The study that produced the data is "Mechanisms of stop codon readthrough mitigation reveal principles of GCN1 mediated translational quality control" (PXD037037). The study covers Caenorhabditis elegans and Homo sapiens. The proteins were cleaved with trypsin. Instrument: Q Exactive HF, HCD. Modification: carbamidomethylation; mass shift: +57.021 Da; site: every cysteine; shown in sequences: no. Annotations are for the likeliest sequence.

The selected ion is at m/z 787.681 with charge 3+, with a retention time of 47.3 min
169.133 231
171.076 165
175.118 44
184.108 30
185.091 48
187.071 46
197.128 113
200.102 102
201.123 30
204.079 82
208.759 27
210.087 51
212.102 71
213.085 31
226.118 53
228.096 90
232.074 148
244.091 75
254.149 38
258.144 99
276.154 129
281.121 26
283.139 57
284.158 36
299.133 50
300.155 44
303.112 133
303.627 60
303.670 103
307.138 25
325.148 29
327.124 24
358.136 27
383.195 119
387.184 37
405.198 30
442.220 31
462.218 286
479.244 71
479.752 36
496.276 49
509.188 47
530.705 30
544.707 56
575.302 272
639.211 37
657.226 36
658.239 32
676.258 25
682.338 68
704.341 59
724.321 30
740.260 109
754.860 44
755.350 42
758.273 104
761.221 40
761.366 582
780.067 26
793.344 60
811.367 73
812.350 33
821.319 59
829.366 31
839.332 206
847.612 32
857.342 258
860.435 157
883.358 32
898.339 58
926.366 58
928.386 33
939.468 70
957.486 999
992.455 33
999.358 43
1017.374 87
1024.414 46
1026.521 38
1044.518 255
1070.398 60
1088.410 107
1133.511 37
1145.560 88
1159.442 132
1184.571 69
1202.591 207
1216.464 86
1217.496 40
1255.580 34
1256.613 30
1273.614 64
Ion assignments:
169.13 → int PV-CO
185.09 → int SP
187.07 → int GE
197.13 → int PV
200.10 → int AAG
201.12 → int TV
204.08 → int CA-CO
213.09 → b2-CH4SO
232.07 → int CA
254.15 → int PVG
258.14 → y2-H2O
276.15 → y2
284.16 → int SPV
300.16 → int GEI
303.11 → int CAA
387.18 → y3-H2O
405.20 → y3
462.22 → y4
479.24 → y9^2
496.28 → int PVGEI
509.19 → b8^2
544.71 → b9^2
575.30 → y5
639.21 → b5-H2O
657.23 → b5
704.34 → y6
740.26 → b6-H2O
758.27 → b6
761.37 → y7
793.34 → b7-CH4SO
839.33 → b7-H2O
857.34 → b7
860.44 → y8
939.47 → y9-H2O
957.49 → y9
999.36 → b8-H2O
1017.37 → b8
1024.41 → b9-CH4SO
1026.52 → y10-H2O
1044.52 → y10
1070.40 → b9-H2O
1088.41 → b9
1145.56 → y11
1159.44 → b10
1184.57 → y12-H2O
1202.59 → y12
1216.46 → b11
1256.61 → y13-NH3
1273.61 → y13
Likeliest peptide: EM(+15.99)EHNTVCAAGTSPVGEIGEEK
Est. probability: 99%
PTMs: oxidation on M2
Molecular formula: C95H153N27O39S2
Monoisotopic mass: 2360.0260 Da
Backbone bonds with an ion: 16 of 21
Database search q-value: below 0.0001
Protein's organism: Homo sapiens
Order taken from the database: E1-N5, E21-K22